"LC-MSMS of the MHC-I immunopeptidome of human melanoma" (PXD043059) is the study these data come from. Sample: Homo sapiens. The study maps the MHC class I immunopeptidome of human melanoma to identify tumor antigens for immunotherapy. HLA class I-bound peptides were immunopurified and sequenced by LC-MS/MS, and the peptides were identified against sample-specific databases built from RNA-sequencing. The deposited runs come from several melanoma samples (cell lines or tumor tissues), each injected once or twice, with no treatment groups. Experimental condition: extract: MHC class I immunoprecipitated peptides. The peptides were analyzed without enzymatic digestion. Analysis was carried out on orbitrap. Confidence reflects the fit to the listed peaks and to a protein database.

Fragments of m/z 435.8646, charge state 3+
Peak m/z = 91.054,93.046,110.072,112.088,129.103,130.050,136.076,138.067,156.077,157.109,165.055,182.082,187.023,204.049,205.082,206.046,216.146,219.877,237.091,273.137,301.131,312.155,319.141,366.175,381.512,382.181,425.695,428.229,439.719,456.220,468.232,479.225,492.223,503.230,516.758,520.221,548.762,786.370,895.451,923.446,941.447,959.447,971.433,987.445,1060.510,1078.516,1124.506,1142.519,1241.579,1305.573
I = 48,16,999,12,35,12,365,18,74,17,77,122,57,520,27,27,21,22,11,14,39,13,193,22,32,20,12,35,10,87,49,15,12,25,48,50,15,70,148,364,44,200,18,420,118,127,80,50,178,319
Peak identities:
| m/z | ion |
|---|---|
| 182.082 | y1 +Y |
| 319.141 | y2 +H |
| 786.370 | y6 |
| 520.221 | b4 |
| 382.181 | b6^2 +SR |
| 425.695 | b7^2 +S |
| 987.445 | b8 +H |
| 1124.506 | b9 +H |
| 301.131 | y2-H2O |
| 456.220 | b4-CH4SO |
| 923.446 | b8-CH4SO |
| 1060.510 | b9-CH4SO |
| 216.146 | a2 |
| 492.223 | a4 |
| 959.447 | a8 |
| 1305.573 | p |
| 468.232 | internal-SRSH |
| 110.072 | immonium H |
| 112.088 | immonium R-NH3 |
| 136.076 | immonium Y |
Proposed sequence: RSM[+15.9949]ESRSHHY
Conf.: 99%
Other contenders: none
Modifications: oxidation on M3; Elemental formula: C52H80N20O18S; Calculated mass: 1304.5680 Da; Matched intensity: 67%; Bond coverage: 5 of 9; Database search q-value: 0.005; Measured neutral mass: 1304.572 Da